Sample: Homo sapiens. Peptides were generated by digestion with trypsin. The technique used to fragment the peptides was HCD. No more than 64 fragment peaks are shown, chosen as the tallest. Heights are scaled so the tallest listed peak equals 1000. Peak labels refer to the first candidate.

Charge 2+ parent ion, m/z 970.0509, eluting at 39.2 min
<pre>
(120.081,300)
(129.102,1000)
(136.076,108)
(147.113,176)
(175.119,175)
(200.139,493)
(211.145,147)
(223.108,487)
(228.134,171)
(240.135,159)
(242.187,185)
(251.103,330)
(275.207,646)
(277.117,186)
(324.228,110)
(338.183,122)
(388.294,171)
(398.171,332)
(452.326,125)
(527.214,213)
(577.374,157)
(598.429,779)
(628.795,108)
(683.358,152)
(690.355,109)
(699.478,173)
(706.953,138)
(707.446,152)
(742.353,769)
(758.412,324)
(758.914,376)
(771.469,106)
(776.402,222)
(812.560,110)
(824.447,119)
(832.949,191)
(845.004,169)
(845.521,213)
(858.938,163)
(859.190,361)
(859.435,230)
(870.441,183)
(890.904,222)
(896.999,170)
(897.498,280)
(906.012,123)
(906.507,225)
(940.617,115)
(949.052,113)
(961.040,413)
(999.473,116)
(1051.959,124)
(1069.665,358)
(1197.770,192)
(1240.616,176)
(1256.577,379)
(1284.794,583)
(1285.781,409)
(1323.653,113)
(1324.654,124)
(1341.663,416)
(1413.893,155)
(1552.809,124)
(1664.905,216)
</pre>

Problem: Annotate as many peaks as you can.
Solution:
147.113,y1 +K
275.207,y2 +K
388.294,y3 +I
598.429,y5 +PL
699.478,y6 +T
812.560,y7 +L
940.617,y8 +Q
1069.665,y9 +E
1197.770,y10 +K
1284.794,y11 +S
706.953,y12 2+ +K
771.469,y13 2+ +E
845.004,y14 2+ +F
251.103,b2 +SY
398.171,b3 +F
527.214,b4 +E
742.353,b6 +KS
870.441,b7 +K
999.473,b8 +E
1240.616,b10 +QL
1341.663,b11 +T
776.402,b13 2+ +PL
1664.905,b14 +I
832.949,b14 2+
896.999,b15 2+ +K
129.102,y1-H2O
1323.653,b11-H2O
1324.654,b11-NH3
824.447,b14-NH3 2+
223.108,a2
961.040,precursor-H2O 2+
211.145,int. PL
242.187,int. IK
277.117,int. FE
324.228,int. PLI
452.326,int. PLIK
120.081,F immonium
136.076,Y immonium
897.498,b15 2+ isotope

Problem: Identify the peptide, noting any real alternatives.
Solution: SYFEKSKEQLTPLIKK (confidence 0.99)

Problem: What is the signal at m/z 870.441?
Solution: m/z 870.441 corresponds to b7, i.e. the first 7 residues (SYFEKSK), charge 1+.

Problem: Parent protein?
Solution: Apolipoprotein A-II (APOA2, P02652), residues 63 to 78.

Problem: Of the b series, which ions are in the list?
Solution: b2, b3, b4, b6, b7, b8, b10, b11, b13, b14 and b15.